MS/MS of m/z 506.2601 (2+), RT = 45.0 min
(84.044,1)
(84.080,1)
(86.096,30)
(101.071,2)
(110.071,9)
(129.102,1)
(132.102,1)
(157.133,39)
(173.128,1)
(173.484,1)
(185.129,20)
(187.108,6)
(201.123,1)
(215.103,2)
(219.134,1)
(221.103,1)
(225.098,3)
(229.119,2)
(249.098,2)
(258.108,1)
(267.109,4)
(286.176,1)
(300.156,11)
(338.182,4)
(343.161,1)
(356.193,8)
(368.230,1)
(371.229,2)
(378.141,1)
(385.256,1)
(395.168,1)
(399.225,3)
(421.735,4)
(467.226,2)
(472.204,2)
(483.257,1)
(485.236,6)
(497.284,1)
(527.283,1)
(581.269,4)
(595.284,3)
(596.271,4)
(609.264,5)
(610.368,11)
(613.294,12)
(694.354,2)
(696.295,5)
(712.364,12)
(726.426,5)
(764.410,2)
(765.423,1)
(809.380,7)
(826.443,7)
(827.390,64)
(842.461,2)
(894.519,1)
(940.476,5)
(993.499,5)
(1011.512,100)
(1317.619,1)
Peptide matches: {"ALDVQEHSL": "very strong, 99%"}
Modifications: none | Molecular formula: C43H70N12O16 | Mass error: +2.3 ppm | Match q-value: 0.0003 | Precursor neutral mass: 1010.506 Da | Residues whose order the peaks leave open: none
Identified fragments: 1011.512 -> p | 827.390 -> y7 | 157.133 -> a2 | 86.096 -> imm(L/I) | 185.129 -> b2 | 712.364 -> y6 | 613.294 -> y5 | 300.156 -> b3 | 110.071 -> imm(H) | 356.193 -> y3 | 809.380 -> y7-H2O | 187.108 -> internal DV-CO | 485.236 -> y4 | 940.476 -> y8 | 596.271 -> y5-NH3 | 267.109 -> internal EH | 338.182 -> y3-H2O | 595.284 -> y5-H2O | 399.225 -> b4 | 225.098 -> internal HS | 371.229 -> a4 | 467.226 -> y4-H2O | 101.071 -> imm(Q) | 229.119 -> internal LD | 249.098 -> internal EH-H2O | 215.103 -> internal DV | 694.354 -> y6-H2O | 472.204 -> internal DVQE | 258.108 -> internal QE | 84.044 -> imm(E-H2O) | 219.134 -> y2 | 343.161 -> internal DVQ | 395.168 -> internal QEH | 201.123 -> y2-H2O | 132.102 -> y1 | 527.283 -> b5

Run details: The biological source of the sample is Homo sapiens. Sample conditions: run type: fraction series; strain: SK-N-MC expressing HLA-A*02:01; material: cells; health: Ewing sarcoma; treatment: untreated; extract: HLA class I peptides (bb7.2 immunoprecipitation); fraction: 6. Digestion protocol: none (no protease). Spectrometer: Orbitrap Fusion.